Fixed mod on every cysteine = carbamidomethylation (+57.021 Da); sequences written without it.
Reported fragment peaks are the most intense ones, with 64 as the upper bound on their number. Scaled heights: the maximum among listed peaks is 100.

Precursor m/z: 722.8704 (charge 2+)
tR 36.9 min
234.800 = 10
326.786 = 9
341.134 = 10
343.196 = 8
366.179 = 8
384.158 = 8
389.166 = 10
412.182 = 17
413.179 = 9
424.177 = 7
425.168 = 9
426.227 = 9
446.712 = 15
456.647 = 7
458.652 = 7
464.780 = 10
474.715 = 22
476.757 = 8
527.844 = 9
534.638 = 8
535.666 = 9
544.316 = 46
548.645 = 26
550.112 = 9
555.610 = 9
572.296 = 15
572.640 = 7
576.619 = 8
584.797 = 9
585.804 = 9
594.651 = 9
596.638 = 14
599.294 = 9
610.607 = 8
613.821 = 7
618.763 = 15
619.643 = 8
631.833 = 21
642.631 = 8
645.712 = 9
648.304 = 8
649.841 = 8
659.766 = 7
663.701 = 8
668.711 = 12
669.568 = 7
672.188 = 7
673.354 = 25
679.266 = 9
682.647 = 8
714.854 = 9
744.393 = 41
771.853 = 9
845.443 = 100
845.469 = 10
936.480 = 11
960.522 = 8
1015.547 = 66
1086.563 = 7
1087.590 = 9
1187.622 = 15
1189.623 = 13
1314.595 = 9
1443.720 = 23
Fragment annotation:
343.196: TAGL internal
412.182: b4-H2O
544.316: y4
585.804: y11-NH3 2+
649.841: y12-NH3 2+
673.354: y5
744.393: y6
845.443: y7
1015.547: y9
1086.563: y10
1187.622: y11
Match: EQTAGLTAELQQR, probability 0.99
Chemical formula: C59H101N19O23 | Mass error: -3.8 ppm | Intensity explained: 39% | Cleavages seen: 7 of 12 | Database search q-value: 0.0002 | Source protein: GRIP1 associated protein 1 (GRIPAP1, A0A3Q1N3E6) | Precursor neutral mass: 1443.726 Da

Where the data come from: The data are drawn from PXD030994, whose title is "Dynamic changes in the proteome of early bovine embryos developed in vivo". Species of origin: Bos taurus. Embryo pools lysed, reduced, alkylated and Trypsin/LysC digested with PreOmics iST kit; one embryo-equivalent (~300 ng) on Aurora C18 nanoLC column, 120 min gradient, timsTOF Pro DDA-PASEF; spectral counting quantification. Recorded for this sample: strain: Holstein (donor dams); material: pooled embryos; setting: developed in vivo; time: blastocyst. Digest: trypsin. Instrument of acquisition: timsTOF Pro.